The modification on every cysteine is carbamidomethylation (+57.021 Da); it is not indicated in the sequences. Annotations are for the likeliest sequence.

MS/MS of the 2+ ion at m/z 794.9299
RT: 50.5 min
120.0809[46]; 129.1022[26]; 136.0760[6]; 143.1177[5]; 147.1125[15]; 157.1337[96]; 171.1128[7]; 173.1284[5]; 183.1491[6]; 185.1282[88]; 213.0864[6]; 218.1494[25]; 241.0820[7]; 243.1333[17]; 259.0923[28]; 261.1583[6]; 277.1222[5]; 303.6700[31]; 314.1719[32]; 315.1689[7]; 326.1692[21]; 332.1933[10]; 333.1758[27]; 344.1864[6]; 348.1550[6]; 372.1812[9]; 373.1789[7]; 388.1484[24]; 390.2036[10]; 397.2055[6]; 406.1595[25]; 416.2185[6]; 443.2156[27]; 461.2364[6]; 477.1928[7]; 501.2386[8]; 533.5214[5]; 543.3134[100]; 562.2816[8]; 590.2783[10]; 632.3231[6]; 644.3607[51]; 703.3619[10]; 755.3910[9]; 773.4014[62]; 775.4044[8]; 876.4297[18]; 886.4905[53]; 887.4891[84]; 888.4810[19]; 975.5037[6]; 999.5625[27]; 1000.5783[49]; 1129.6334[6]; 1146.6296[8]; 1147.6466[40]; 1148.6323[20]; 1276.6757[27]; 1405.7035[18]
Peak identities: Imm-F 120.08 | y1-H2O 129.10 | y1 147.11 | a2 157.13 | b2 185.13 | y2 218.15 | EE-H2O internal 241.08 | LE internal 243.13 | EE internal 259.09 | FL internal 261.16 | b3 314.17 | y3-H2O 315.17 | PID internal 326.17 | y3 333.18 | EEF-H2O internal 388.15 | EFL internal 390.20 | PIDA internal 397.21 | EEF internal 406.16 | b4 443.22 | y5 543.31 | a5 562.28 | b5 590.28 | y6 644.36 | b6 703.36 | y7-H2O 755.39 | y7 773.40 | y8 886.49 | y9 999.56 | y10 1146.63
Shortlist:
- ALEEFLLETPIDAK	50%
- ALEEFLLETPLDAK	50%
Leucine and isoleucine cannot be told apart here.
Observed mass: 1587.845 Da

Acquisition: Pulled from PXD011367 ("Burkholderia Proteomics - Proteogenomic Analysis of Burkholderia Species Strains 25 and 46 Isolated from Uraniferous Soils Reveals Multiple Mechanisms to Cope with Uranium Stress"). The biological source of the sample is Burkholderia sp. H5.7(2011). Proteolytic enzyme: trypsin. Instrument | Q Exactive.